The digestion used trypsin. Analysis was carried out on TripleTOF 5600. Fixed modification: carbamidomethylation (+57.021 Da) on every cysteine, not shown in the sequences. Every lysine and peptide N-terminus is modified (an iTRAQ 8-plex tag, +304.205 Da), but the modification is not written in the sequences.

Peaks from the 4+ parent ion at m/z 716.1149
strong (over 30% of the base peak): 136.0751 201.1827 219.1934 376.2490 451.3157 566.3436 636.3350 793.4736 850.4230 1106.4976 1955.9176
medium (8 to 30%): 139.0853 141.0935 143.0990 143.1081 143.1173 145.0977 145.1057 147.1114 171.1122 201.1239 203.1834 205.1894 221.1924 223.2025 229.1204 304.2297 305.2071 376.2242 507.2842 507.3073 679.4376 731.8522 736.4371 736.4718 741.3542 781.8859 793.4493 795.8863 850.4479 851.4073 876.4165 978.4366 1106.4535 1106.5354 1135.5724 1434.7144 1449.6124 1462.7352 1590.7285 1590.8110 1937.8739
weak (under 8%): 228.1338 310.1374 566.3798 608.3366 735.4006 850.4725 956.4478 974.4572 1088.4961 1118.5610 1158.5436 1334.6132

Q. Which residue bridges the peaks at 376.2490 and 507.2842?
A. The interval measures 131.0352 and matches methionine (M), residue mass 131.0405.

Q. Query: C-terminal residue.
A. Lysine, written K.

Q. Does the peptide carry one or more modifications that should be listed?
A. No reportable modification.

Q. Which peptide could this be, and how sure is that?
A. AMEVDERPTEQYSDIGGLDK
Probability: 99%

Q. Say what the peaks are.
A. 566.3436: y2; 451.3157: y1; 1955.9176: b14; 376.2490: b1; 136.0751: imm(Y); 636.3350: b3; 793.4736: y5; 850.4230: b5; 795.8863: b11^2; 507.2842: b2; 1462.7352: b10; 978.4366: b14^2; 143.1173: int IG-28; 731.8522: b10^2; 736.4371: y4; 171.1122: int IG; 1434.7144: a10; 679.4376: y3; 1135.5724: b7; 1937.8739: b14-18; 228.1338: int IGG; 608.3366: a3; 1118.5610: b7-17; 735.4006: b4